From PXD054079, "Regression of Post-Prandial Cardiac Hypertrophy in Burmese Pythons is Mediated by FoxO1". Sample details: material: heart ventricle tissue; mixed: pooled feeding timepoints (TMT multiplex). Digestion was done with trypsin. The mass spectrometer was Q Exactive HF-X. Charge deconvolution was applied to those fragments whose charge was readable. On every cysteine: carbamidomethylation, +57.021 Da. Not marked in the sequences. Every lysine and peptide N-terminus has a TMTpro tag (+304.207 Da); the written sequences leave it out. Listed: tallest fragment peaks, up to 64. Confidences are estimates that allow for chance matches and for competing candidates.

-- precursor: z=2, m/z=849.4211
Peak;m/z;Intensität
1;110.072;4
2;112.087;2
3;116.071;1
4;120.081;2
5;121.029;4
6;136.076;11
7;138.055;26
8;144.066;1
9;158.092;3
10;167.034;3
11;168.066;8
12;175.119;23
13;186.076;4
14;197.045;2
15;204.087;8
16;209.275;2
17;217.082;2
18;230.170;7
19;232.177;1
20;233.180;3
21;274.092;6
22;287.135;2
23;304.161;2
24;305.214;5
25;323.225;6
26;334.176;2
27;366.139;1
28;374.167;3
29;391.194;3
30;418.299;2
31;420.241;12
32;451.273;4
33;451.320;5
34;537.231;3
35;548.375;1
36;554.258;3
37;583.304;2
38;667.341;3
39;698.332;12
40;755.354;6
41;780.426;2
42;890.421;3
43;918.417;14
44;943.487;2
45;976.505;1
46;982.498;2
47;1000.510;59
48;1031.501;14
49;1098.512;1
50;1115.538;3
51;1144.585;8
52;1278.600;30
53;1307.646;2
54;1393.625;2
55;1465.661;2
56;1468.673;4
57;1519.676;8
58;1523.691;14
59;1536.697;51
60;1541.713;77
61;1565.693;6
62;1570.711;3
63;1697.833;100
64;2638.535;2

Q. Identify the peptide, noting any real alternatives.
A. DYDGYLLYSER (0.99)

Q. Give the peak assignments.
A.
Imm-R-NH3	112.087
Imm-Y	136.076
y1-NH3	158.092
y1	175.119
y2-NH3	287.135
y2	304.161
cleaved tag	305.214
y5^2	334.176
y3-NH3	374.167
y3	391.194
b1	420.241
y4-NH3	537.231
y4	554.258
b2	583.304
y5	667.341
b3	698.332
b4	755.354
y6	780.426
a5	890.421
b5	918.417
y7	943.487
y8-H2O	982.498
y8	1000.510
b6	1031.501
y9-NH3	1098.512
y9	1115.538
b7	1144.585
y10	1278.600
b8	1307.646
p	1697.833

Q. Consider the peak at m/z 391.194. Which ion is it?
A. m/z 391.194 corresponds to y3, i.e. the last 3 residues (SER), charge 1+.